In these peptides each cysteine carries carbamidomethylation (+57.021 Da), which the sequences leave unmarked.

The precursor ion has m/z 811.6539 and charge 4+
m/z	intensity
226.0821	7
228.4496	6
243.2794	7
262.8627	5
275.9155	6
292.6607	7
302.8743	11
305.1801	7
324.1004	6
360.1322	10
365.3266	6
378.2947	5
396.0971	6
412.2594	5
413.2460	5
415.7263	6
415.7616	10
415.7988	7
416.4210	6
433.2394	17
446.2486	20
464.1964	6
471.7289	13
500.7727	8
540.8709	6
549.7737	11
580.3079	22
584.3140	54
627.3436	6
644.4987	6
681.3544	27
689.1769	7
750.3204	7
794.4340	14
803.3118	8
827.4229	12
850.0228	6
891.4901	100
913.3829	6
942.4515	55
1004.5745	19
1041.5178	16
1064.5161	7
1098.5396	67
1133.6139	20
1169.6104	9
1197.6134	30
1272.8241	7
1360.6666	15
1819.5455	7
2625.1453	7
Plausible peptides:
1. [Acetyl]-ISRVEAEDLGVYYCFQGSHVPLTFGAGTK (prob. 35%)
2. anything else (prob. 65%)
Observed mass: 3242.586 Da
Assignments:
305.1801 → y3
324.1004 → internal YC
433.2394 → y5
446.2486 → y9(2+)
471.7289 → b8(2+)
580.3079 → y6
627.3436 → b5
681.3544 → y7
794.4340 → y8
827.4229 → b7
891.4901 → y9
942.4515 → b8
1197.6134 → y12-17

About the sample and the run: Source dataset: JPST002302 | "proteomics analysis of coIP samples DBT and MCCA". Sample origin: Mus musculus. The peptides result from digestion with trypsin. The peptide ions were fragmented by HCD; the mass spectrometer was Q Exactive.